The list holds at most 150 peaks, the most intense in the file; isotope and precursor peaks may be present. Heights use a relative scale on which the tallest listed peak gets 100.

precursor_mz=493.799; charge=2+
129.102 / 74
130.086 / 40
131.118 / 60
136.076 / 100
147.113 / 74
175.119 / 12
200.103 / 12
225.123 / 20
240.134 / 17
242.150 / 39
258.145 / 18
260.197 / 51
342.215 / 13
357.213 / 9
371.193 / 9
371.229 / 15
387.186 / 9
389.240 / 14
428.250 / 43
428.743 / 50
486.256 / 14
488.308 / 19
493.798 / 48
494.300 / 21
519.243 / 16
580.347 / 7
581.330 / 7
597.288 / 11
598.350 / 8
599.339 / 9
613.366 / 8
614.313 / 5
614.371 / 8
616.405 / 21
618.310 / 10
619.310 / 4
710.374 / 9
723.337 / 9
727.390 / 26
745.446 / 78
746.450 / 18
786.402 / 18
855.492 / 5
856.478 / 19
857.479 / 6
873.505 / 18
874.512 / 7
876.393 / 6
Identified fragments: 147.113 y1+; 260.197 y2+; 389.240 y3+; 488.308 y4+; 616.405 y5+; 745.446 y6+; 873.505 y7+; 242.150 b2+; 371.193 b3+; 598.350 b5+; 129.102 y1-H2O+; 130.086 y1-NH3+; 371.229 y3-H2O+; 855.492 y7-H2O+; 856.478 y7-NH3+; 428.250 y7-H2O++; 428.743 y7-NH3++; 225.123 b2-NH3+; 580.347 b5-H2O+; 581.330 b5-NH3+; 710.374 b6-NH3+; 493.798 precursor++; 240.134 int. EK-H2O; 258.145 int. EK; 357.213 int. EKV; 486.256 int. EKVE; 494.300 precursor++ iso1; 746.450 y6+ iso1; 857.479 y7-NH3+ iso1; 874.512 y7+ iso1
Sequence: LQEKVEIK
Match confidence: confident
Other candidates: none found
Molecular formula: C44H79N11O14 | Calculated mass: 985.5808 Da | Matched intensity: 70% | Bond coverage: 7 of 7 | Specificity: one end was not made by the enzyme | Order not fixed by the main ion series: none

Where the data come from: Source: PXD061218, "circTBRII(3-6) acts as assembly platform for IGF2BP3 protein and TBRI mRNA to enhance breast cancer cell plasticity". This sample is of Homo sapiens origin. Recorded for this sample: strain: MDA-MB-231; material: cell lysate; extract: RNA pull-down with biotinylated antisense probe, on-bead tryptic digest. Digestion: trypsin. Precursors were fragmented using HCD; instrument: Orbitrap Exploris 480.